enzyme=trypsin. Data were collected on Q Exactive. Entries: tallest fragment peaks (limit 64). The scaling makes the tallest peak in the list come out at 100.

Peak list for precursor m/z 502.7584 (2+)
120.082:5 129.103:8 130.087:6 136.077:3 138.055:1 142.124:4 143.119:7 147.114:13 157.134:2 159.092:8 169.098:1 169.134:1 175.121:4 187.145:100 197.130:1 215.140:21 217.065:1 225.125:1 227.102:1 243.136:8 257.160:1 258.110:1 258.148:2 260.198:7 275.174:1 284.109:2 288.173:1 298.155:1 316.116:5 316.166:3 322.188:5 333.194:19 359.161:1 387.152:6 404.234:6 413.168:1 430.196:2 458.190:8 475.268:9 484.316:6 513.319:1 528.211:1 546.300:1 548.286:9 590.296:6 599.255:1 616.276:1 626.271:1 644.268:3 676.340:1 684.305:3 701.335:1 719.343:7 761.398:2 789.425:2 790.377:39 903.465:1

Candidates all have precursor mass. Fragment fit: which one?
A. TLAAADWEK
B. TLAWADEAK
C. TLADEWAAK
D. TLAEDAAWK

Final answer: D, TLAEDAAWK.

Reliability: 0.99
Ion assignments: 147.11 is y1; 333.19 is y2; 404.23 is y3; 475.27 is y4; 590.30 is y5; 719.34 is y6; 790.38 is y7; 903.47 is y8; 215.14 is b2; 129.10 is y1-H2O; 130.09 is y1-NH3; 316.17 is y2-NH3; 701.34 is y6-H2O; 197.13 is b2-H2O; 187.15 is a2; 258.11 is int(DAA); 316.12 is int(AED); 387.15 is int(AEDA); 159.09 is immonium W